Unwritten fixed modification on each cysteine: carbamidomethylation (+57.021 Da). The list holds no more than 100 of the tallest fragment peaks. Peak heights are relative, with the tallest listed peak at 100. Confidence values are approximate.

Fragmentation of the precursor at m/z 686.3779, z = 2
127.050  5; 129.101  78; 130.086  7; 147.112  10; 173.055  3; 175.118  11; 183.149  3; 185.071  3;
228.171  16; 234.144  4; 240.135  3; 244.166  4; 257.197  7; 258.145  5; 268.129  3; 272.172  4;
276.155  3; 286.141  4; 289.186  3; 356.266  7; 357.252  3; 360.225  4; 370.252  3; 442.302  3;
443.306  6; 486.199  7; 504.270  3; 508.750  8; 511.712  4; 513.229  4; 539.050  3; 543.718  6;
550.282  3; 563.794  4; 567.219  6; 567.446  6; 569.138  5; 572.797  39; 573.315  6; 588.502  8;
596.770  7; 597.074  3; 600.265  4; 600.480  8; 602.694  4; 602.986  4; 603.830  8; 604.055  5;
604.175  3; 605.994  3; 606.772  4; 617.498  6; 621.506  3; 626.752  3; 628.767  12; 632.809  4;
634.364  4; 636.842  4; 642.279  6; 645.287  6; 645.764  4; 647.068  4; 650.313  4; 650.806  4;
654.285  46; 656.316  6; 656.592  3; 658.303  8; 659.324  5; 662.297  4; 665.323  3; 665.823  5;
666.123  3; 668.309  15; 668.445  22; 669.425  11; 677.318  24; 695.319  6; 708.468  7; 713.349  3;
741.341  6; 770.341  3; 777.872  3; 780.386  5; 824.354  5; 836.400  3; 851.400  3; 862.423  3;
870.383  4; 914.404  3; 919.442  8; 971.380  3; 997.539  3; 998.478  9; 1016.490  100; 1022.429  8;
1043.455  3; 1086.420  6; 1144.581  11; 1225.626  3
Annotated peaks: 147.112 y1 +K, 276.155 y2 +E, 504.270 y4 +EV, 862.423 y8, 919.442 y9 +G, 1016.490 y10 +P, 508.750 y10^2, 1144.581 y11 +K, 572.797 y11^2, 636.842 y12^2 +K, 228.171 b2 +VK, 356.266 b3 +K, 997.539 b10, 1225.626 b12 +VE, 129.101 y1-H2O, 130.086 y1-NH3, 258.145 y2-H2O, 998.478 y10-H2O, 563.794 y11-H2O^2, 513.229 int PGGTAE
Peptide candidates:
* VKKPGGTAEEVEK: 0.99
PTMs: none
Calculated mass: 1370.7405 Da
Error: +0.5 ppm
Bond coverage: 9 of 12
Protein match: Phosphatidylglycerophosphatase (KIW84_053241, A0A9D5AG22)
Residues: 259-271
Taxon: Pisum sativum
Precursor neutral mass: 1370.741 Da

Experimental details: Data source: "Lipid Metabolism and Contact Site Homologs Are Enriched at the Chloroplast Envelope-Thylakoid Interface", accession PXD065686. The sample comes from Lathyrus oleraceus. Experimental condition: material: chloroplast membrane fraction; extract: sucrose gradient membrane fraction, in-gel tryptic digest. The proteins were cleaved with trypsin. Measured on Orbitrap Eclipse.